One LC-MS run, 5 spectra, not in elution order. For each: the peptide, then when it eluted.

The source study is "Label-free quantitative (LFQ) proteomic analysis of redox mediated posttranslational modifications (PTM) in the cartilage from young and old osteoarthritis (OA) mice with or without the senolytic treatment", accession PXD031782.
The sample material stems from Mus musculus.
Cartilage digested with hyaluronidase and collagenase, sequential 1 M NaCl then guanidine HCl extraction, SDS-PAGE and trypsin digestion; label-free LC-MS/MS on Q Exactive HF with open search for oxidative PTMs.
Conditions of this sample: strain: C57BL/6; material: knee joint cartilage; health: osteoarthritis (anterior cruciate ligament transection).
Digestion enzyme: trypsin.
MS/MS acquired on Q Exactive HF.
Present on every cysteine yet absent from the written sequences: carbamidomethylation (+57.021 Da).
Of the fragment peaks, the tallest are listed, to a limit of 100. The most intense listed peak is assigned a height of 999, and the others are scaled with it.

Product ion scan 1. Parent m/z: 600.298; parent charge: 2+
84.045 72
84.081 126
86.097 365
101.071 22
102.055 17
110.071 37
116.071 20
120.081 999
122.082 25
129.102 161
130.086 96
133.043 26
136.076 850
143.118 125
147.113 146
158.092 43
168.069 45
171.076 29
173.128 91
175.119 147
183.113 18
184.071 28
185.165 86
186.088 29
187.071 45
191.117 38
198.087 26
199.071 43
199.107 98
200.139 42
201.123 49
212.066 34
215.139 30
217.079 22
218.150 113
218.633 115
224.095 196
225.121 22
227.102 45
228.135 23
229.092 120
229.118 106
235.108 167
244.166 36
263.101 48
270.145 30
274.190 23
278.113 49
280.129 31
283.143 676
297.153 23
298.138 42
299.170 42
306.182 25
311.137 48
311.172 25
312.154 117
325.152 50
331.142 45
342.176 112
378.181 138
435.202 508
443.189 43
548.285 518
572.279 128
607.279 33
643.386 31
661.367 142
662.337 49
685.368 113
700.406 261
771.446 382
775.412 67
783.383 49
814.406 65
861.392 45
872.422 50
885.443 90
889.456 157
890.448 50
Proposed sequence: FYNNILGCAK
Assignment confidence: near certain
Fragment matches: 147.113: y1, 218.150: y2, 378.181: y3, 435.202: y4, 548.285: y5, 661.367: y6, 775.412: y7, 889.456: y8, 311.137: b2, 129.102: y1-18, 130.086: y1-17, 200.139: y2-18, 201.123: y2-17, 872.422: y8-17, 283.143: a2, 228.135: internal-NI, 229.092: internal-NN, 278.113: internal-YN, 331.142: internal-LGC, 342.176: internal-NNI, 84.081: K-17 immonium, 86.097: L/I immonium, 120.081: F immonium, 133.043: C(cam) immonium, 136.076: Y immonium
Eluted at 35.0 min

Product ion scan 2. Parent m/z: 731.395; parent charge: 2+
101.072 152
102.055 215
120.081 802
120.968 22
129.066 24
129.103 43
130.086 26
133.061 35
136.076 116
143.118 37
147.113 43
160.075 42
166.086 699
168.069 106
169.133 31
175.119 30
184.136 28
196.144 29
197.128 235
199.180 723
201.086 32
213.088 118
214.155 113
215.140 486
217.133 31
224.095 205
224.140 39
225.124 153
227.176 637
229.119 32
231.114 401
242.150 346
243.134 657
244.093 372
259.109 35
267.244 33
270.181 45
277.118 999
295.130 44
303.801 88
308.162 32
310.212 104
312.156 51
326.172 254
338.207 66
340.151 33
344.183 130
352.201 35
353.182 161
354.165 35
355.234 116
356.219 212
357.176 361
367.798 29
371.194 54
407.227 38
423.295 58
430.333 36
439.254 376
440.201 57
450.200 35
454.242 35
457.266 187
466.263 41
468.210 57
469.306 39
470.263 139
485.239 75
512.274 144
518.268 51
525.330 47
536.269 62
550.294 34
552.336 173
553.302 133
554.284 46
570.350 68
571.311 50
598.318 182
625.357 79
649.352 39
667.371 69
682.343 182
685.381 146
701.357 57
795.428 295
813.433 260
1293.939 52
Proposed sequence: LLETIDQLQLEF
Assignment confidence: near certain
Fragment matches: 166.086: y1, 295.130: y2, 536.269: y4, 649.352: y5, 227.176: b2, 356.219: b3, 457.266: b4, 570.350: b5, 685.381: b6, 813.433: b7, 277.118: y2-18, 518.268: y4-18, 338.207: b3-18, 439.254: b4-18, 552.336: b5-18, 667.371: b6-18, 795.428: b7-18, 199.180: a2, 197.128: internal-TI-18, 214.155: internal-QL-28, 215.140: internal-TI, 225.124: internal-LE-18, 229.119: internal-ID, 242.150: internal-QL, 243.134: internal-LE, 244.093: internal-DQ, 326.172: internal-LET-18, 344.183: internal-LET, 353.182: internal-QLE-18, 355.234: internal-LQL, 357.176: internal-IDQ, 371.194: internal-QLE, 470.263: internal-IDQL, 485.239: internal-DQLQ, 101.072: Q immonium, 102.055: E immonium, 120.081: F immonium
Eluted at 59.2 min

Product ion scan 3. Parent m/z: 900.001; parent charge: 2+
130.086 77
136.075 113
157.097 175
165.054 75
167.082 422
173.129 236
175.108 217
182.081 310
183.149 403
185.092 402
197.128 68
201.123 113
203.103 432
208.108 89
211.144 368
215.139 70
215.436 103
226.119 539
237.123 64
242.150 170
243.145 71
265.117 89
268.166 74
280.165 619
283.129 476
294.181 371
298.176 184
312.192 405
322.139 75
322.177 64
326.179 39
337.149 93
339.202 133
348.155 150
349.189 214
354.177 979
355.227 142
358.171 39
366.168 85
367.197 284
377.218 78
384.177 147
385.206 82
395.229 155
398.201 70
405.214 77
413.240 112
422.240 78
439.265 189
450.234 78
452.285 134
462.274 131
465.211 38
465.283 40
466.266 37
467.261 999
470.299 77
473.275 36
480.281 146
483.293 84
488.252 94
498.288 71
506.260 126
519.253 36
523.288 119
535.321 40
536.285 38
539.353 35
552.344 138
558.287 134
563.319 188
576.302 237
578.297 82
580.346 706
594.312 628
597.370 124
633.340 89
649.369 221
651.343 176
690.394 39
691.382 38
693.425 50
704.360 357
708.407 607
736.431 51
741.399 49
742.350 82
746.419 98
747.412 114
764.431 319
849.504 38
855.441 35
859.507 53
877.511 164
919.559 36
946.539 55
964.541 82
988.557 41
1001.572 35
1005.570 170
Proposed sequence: SLPSLPQQLIQPLTTY
Assignment confidence: near certain
Fragment matches: 182.081: y1, 283.129: y2, 384.177: y3, 594.312: y5, 201.123: b2, 298.176: b3, 385.206: b4, 498.288: b5, 964.541: b9, 265.117: y2-18, 366.168: y3-18, 576.302: y5-18, 704.360: y6-18, 280.165: b3-18, 367.197: b4-18, 480.281: b5-18, 946.539: b9-18, 173.129: a2, 470.299: a5, 294.181: internal-PLT-18, 312.192: internal-PLT, 339.202: internal-LPQ, 354.177: internal-PQQ, 395.229: internal-PSLP, 413.240: internal-PLTT, 452.285: internal-LIQP, 467.261: internal-LPQQ, 483.293: internal-QQLI, 523.288: internal-PSLPQ, 580.346: internal-PQQLI, 651.343: internal-PSLPQQ, 708.407: internal-PQQLIQ, 136.075: Y immonium
Eluted at 58.9 min

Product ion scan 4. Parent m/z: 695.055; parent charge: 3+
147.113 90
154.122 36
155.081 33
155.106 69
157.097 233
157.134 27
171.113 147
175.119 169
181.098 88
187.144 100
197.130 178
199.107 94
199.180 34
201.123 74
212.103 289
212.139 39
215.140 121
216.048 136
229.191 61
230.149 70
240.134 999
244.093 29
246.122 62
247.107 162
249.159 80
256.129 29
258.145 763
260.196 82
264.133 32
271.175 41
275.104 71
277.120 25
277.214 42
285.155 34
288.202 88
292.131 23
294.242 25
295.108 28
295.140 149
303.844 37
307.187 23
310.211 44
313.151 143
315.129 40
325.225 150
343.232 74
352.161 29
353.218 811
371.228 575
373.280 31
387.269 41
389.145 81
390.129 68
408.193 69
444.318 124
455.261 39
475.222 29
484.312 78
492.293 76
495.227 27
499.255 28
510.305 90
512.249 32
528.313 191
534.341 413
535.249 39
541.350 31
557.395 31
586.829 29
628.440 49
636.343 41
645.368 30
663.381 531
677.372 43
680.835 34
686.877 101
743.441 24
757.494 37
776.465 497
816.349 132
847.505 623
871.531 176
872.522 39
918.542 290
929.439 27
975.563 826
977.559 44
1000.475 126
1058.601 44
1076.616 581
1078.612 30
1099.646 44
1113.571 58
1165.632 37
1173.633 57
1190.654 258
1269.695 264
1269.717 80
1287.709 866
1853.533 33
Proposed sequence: [Carbamyl]-LTLLGGPTPNTGAALEFVLR
Assignment confidence: very likely
Fragment matches: 175.119: y1, 288.202: y2, 387.269: y3, 534.341: y4, 663.381: y5, 776.465: y6, 847.505: y7, 918.542: y8, 975.563: y9, 1076.616: y10, 1190.654: y11, 1287.709: y12, 157.097: b1, 258.145: b2, 371.228: b3, 484.312: b4, 1165.632: b12, 271.175: y2-17, 645.368: y5-18, 1058.601: y10-18, 1173.633: y11-17, 586.829: y11-18^2+, 1269.695: y12-18, 240.134: b2-18, 353.218: b3-18, 230.149: a2, 343.232: a3, 155.081: internal-GP, 171.113: internal-LG, 181.098: internal-PT-18, 187.144: internal-TL-28, 197.130: internal-TL-18, 199.107: internal-PT, 212.103: internal-PN, 215.140: internal-TL, 256.129: internal-GPT, 277.120: internal-EF, 295.140: internal-TPN-18, 313.151: internal-TPN, 512.249: internal-PNTGAA
Eluted at 66.7 min

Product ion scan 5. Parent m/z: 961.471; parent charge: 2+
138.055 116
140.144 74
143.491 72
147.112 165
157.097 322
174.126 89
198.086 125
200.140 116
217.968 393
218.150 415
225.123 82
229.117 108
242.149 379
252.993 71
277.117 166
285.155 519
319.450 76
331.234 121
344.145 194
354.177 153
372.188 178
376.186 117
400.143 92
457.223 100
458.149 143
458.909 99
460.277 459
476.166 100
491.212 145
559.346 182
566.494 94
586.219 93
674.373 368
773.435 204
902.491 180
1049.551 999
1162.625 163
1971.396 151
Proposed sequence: [Carbamyl]-LQSSDGEIFEVDVEIAK
Assignment confidence: very likely
Fragment matches: 147.112: y1, 218.150: y2, 331.234: y3, 460.277: y4, 559.346: y5, 674.373: y6, 773.435: y7, 902.491: y8, 1049.551: y9, 1162.625: y10, 157.097: b1, 285.155: b2, 372.188: b3, 200.140: y2-18, 354.177: b3-18, 229.117: internal-EV, 277.117: internal-FE, 344.145: internal-EVD, 376.186: internal-FEV, 491.212: internal-FEVD
Eluted at 53.4 min